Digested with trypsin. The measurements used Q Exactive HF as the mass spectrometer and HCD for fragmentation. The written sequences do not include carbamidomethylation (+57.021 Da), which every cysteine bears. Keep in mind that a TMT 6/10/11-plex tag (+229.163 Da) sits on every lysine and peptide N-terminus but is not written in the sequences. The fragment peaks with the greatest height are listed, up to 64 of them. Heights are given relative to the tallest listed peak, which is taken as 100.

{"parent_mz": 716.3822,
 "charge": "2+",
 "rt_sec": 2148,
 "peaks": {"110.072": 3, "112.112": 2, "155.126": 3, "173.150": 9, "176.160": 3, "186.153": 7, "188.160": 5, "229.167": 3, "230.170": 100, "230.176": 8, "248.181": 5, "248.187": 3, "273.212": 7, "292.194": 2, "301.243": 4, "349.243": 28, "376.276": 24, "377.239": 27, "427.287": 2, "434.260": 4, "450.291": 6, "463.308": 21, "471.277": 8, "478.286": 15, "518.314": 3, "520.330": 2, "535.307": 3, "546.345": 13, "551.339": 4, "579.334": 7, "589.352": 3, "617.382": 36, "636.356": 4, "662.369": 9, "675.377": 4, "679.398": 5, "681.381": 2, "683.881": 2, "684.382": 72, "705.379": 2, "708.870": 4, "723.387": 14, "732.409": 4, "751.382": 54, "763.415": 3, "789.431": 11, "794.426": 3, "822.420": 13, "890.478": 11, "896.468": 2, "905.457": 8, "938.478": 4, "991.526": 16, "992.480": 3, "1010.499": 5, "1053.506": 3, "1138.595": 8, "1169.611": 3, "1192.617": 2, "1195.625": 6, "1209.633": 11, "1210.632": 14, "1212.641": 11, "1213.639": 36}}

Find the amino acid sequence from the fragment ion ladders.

The precursor is at m/z 716.3822, its charge is 2+, and its neutral mass is 1430.750 Da.

From a start of water plus a proton (19.018), the y ions read from the C-terminal end:
y1 376.276: +357.258 = K(+229.16)
y2 463.308: +87.032 = S
y4 681.381: +218.073 = a gap that fits A + M(+15.99), or M + S (order open)
The gap from the last y ion to the whole peptide (MH+) is 750.38, which corresponds to an unassigned stretch

In the b series, reading runs from the N-terminus and begins at a proton (1.007):
b1 377.239: +376.232 = F with the terminal +229.16
b2 478.286: +101.047 = T
b3 579.334: +101.048 = T
b4 636.356: +57.022 = G
b5 751.382: +115.026 = D
b6 822.420: +71.038 = A
MH+ - H2O - last b ion: 591.33 = an unassigned stretch

Between the cleavages of b 822.420 and y 463.308, by the precursor mass: 147.04 = M(+15.99)

The peptide assignment is FTTGDAM[+15.9949]SK, for which the calculated mass is 1430.748 Da.

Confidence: 99%
Labelled peaks: {"376.276": "y1+", "463.308": "y2+", "681.381": "y4+", "377.239": "b1+", "478.286": "b2+", "579.334": "b3+", "636.356": "b4+", "751.382": "b5+", "822.420": "b6+", "546.345": "y3-CH4SO+", "617.382": "y4-CH4SO+", "732.409": "y5-CH4SO+", "789.431": "y6-CH4SO+", "890.478": "y7-CH4SO+", "991.526": "y8-CH4SO+", "905.457": "b7-CH4SO+", "349.243": "a1+", "450.291": "a2+", "551.339": "a3+", "723.387": "a5+", "794.426": "a6+", "684.382": "prec-CH4SO++", "230.170": "intact tag"}